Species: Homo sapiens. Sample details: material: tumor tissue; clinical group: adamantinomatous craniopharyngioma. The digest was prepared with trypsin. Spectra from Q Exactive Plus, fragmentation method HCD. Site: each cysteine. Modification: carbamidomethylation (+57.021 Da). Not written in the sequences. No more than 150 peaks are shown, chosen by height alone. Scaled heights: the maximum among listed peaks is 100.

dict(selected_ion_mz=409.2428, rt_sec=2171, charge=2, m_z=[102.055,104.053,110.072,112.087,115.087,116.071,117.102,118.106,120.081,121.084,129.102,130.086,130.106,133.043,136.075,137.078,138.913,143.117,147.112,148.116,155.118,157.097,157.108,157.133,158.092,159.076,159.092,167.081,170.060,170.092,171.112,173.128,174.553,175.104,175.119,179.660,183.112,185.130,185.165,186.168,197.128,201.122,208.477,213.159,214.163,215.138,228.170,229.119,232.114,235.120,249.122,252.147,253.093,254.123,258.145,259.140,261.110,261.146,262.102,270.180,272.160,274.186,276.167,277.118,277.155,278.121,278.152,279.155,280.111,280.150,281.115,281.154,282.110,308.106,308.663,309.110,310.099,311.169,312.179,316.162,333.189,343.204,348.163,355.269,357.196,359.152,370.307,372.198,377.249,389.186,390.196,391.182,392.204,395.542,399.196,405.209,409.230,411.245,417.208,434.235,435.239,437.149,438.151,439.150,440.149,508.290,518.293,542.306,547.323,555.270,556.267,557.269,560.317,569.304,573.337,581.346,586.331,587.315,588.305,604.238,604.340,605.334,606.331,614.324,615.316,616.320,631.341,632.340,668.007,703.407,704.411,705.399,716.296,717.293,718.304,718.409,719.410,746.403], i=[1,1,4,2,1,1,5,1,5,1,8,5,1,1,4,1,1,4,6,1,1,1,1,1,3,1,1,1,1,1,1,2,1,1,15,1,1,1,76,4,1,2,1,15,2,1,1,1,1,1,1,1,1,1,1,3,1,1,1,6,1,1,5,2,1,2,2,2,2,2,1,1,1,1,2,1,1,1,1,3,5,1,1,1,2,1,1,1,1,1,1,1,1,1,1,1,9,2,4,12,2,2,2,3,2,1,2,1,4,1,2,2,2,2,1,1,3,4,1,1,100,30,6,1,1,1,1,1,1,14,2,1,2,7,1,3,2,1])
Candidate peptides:
1. VLSLETR	98%
PTMs: none
Monoisotopic mass: 816.4705 Da
Error: +0.6 ppm
Explained intensity: 29%
Bond coverage: 6 of 6
Source protein: Noelin-3 (OLFM3, Q96PB7)
Neutral mass: 816.471 Da
Marked peaks: imm E (102.055) | imm R-NH3 (112.087) | y1-H2O (157.108) | y1-NH3 (158.092) | y1 (175.119) | a2 (185.165) | a2 isotope (186.168) | b2 (213.159) | b2 isotope (214.163) | y2-NH3 (259.140) | y2 (276.167) | y3 (405.209) | y4 (518.293) | y5-H2O (587.315) | y6 (718.409) | y6 isotope (719.410)
Probably mixed in: LVGLTGTR, 2+, precursor 408.75. Ions: b3 (270.180) | y3 (333.189) | y4 (434.235) | y5 (547.323) | y6 (604.340) | y7 (703.407)